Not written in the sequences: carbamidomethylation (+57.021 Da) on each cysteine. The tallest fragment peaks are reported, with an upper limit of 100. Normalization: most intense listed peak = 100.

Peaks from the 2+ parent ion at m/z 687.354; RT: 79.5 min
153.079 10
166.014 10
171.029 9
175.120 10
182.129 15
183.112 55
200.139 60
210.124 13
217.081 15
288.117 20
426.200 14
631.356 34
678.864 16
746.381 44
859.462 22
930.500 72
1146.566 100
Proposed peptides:
#1 QVSEAIDQNITR (99%)
Chemical formula: C56H96N18O22
Bonds covered: 6 of 11
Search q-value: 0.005
Precursor neutral mass: 1372.693 Da
Stretches of unproven order: Q1-V2, S3-E4, Q8-T11
Fragment ions: y1 175.120; a2 200.139; b2-H2O 210.124; int SE 217.081; int SEA 288.117; b4-H2O 426.200; y5 631.356; y6 746.381; y7 859.462; y8 930.500; y10 1146.566

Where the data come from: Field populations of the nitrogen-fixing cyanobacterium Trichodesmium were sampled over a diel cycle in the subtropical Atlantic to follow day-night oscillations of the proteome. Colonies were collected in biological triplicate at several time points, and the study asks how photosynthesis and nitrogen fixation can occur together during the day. The sample: organism: Trichodesmium; material: colonies of mixed morphology; setting: open ocean surface, subtropical Atlantic; extract: SDS protein extract, tryptic digest. The digest was prepared with trypsin. Acquisition instrument: Q Exactive HF.